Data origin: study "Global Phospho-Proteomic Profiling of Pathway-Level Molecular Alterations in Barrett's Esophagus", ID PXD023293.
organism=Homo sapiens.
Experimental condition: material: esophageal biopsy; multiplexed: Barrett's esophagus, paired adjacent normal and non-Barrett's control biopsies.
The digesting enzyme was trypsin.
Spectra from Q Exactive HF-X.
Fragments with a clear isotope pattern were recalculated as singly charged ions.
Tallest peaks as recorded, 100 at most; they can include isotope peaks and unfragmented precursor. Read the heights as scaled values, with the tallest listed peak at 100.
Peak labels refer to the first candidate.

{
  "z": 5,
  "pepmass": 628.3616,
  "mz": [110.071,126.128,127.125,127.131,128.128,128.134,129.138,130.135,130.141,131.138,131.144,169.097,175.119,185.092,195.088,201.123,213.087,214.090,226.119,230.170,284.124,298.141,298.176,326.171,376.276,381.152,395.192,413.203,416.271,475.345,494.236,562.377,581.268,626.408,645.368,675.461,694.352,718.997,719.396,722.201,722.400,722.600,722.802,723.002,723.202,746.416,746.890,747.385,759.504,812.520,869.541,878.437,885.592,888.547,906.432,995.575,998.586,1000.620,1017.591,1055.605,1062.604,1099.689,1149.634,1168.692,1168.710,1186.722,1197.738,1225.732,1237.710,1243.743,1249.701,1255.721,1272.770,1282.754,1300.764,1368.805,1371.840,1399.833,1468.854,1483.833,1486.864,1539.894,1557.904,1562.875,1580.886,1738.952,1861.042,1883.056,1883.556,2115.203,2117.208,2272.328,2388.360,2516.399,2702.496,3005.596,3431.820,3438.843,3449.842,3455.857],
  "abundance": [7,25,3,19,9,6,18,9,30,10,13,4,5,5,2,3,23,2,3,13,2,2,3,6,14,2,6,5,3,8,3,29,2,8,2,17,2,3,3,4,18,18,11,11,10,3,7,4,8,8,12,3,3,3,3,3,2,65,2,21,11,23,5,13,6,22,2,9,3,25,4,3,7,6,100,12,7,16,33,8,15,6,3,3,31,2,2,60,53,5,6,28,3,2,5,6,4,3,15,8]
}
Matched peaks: 110.071 (imm. H); 126.128 (tag reporter); 127.125 (tag reporter); 127.131 (tag reporter); 128.128 (tag reporter); 128.134 (tag reporter); 129.138 (tag reporter); 130.135 (tag reporter); 130.141 (tag reporter); 131.138 (tag reporter); 131.144 (tag reporter); 169.097 (AP internal); 185.092 (PD-28 internal); 195.088 (GH internal); 201.123 (IS internal); 213.087 (PD internal); 214.090 (PD internal+i); 230.170 (whole tag); 284.124 (APD internal); 326.171 (PDI internal); 376.276 (y(1)); 381.152 (GEGH internal); 413.203 (PDIS internal); 475.345 (y(2)); 562.377 (y(3)); 675.461 (y(4)); 812.520 (y(5)); 869.541 (y(6)); 885.592 (b(5)); 998.586 (y(7)); 1000.620 (b(6)); 1055.605 (y(8)); 1099.689 (b(7)); 1168.692 (y(9)); 1168.710 (b(8)-18); 1186.722 (b(8)); 1225.732 (b(9)-18); 1237.710 (y(10)-18); 1243.743 (b(9)); 1255.721 (y(10)); 1272.770 (a(10)); 1282.754 (b(10)-18); 1300.764 (b(10)); 1368.805 (y(11)); 1371.840 (a(11)); 1399.833 (b(11)); 1468.854 (b(12)-18); 1483.833 (y(12)); 1486.864 (b(12)); 1539.894 (b(13)-18); 1557.904 (b(13)); 1562.875 (y(13)-18); 1580.886 (y(13)); 1738.952 (y(15)); 1883.056 (b(16))
Putative peptide: (+229.16)-IK(+229.16)GGADVSGGVSAPDISLGEGHLSVK(+229.16)
Confidence: 99%
Chemical formula: C129[13C]12H236N33[15N]3O43
Theoretical neutral mass: 3136.7701 Da
Precursor error: +0.5 ppm
Explained intensity: 72%
Organism: Homo sapiens